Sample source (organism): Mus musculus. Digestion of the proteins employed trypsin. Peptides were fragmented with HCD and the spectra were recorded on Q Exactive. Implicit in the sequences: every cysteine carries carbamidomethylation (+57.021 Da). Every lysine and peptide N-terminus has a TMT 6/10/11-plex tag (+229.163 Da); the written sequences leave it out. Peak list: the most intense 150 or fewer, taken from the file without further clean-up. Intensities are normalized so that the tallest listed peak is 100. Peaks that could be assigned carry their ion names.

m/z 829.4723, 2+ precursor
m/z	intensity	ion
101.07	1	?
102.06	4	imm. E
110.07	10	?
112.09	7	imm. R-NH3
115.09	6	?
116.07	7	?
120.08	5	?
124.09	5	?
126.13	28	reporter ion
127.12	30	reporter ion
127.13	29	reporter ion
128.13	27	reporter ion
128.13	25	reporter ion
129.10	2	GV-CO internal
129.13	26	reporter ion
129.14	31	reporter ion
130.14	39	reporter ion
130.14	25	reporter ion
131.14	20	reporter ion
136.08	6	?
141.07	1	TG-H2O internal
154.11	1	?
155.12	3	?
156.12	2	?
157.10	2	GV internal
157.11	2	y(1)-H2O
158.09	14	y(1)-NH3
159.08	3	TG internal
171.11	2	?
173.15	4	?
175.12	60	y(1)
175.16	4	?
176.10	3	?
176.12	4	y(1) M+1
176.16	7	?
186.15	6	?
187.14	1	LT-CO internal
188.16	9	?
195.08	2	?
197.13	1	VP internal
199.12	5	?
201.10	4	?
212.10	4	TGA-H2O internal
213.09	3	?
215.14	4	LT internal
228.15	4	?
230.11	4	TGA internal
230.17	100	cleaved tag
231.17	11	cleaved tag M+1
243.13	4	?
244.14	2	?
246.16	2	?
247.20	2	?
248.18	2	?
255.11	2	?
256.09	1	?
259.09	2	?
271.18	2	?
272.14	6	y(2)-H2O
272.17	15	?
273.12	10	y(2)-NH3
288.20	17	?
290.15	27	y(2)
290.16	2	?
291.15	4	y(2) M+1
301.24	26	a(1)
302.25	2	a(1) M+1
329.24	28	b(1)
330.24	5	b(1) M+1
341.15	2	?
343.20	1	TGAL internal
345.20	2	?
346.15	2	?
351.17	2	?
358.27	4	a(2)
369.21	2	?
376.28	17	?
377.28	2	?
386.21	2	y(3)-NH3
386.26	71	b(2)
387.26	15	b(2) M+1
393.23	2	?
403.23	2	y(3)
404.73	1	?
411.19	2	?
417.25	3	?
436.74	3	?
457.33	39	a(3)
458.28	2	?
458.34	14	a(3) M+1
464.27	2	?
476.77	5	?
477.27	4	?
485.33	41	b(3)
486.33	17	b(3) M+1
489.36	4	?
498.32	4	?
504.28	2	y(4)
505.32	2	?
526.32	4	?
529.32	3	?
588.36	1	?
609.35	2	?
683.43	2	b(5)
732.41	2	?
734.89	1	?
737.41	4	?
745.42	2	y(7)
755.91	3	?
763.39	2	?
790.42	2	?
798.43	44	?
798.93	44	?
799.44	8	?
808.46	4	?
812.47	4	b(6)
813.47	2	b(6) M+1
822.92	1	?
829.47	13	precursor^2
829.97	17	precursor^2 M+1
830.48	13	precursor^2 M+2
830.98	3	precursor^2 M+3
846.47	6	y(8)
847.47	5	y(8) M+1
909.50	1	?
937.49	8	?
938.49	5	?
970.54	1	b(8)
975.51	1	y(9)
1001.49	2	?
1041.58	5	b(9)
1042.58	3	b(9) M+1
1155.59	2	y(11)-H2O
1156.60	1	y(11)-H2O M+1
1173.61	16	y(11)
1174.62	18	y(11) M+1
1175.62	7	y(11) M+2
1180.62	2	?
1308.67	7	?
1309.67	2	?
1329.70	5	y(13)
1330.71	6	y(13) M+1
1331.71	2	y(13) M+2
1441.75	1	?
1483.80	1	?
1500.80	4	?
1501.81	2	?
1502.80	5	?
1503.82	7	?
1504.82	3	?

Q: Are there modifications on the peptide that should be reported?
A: Yes. What should be reported: deamidation on N13.

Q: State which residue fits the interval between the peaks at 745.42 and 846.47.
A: The residue matching the gap of 101.05 is threonine (T), residue mass 101.05.

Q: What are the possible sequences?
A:
1) VGVPTETGALTLN(+0.98)R - almost certain